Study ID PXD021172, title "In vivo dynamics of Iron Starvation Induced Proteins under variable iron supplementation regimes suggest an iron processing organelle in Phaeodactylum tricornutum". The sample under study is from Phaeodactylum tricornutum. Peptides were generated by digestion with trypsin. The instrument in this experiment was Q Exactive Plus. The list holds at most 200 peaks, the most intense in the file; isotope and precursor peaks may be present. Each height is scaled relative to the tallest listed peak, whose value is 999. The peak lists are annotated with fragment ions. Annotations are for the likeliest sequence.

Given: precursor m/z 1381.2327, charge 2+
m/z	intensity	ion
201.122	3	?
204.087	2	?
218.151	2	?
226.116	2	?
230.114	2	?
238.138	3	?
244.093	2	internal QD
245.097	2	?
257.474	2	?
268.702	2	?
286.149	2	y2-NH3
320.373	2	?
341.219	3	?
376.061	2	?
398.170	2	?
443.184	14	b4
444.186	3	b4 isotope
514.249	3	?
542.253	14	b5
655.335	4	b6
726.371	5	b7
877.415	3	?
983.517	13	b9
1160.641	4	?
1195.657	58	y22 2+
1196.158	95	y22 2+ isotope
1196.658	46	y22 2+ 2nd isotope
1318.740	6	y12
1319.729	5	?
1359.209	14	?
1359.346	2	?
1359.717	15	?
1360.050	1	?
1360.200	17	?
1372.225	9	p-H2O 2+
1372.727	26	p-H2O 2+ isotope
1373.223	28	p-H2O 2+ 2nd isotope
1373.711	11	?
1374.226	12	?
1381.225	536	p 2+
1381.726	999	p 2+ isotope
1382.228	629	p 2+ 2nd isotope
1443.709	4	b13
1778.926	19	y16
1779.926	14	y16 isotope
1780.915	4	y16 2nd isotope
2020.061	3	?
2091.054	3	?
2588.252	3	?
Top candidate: [Carbamidomethyl]-AQDAVLATRPFSETLQSVFGGLIQR
Confidence in the match: 35%
Not ruled out: anything else (prob. 65%)
Neutral mass: 2760.451 Da